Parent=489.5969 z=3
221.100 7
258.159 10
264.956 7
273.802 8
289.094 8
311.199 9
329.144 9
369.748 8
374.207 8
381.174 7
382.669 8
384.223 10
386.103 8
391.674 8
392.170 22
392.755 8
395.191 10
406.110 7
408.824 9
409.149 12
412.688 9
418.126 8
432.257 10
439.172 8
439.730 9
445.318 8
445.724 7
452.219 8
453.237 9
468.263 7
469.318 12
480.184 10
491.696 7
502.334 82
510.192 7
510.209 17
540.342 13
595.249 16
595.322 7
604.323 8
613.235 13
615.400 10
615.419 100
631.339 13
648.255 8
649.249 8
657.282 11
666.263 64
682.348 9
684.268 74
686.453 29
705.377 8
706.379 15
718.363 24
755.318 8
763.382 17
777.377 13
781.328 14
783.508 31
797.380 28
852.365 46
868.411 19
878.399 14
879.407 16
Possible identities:
- AWHDSSPAIGK(cam)IK [more likely than not]
- AWHDSSPAIGKIK(cam) [less likely]
Measured neutral mass: 1465.769 Da
Interpreted peaks, taking the likeliest candidate: y3 445.318, y4 502.334, y5 615.419, y6 686.453, y7 783.508, b4 510.209, b6 684.268, b7 781.328, b8 852.365, b6-H2O 666.263, int WHD 439.172

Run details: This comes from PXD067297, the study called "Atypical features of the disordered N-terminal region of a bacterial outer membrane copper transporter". The sample is from Caulobacter vibrioides NA1000. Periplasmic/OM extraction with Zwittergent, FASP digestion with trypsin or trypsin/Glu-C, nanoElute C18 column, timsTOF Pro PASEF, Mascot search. Sample details: strain: NA1000; medium: PYE. Digestion was done with trypsin. What were the spectra measured on? timsTOF Pro.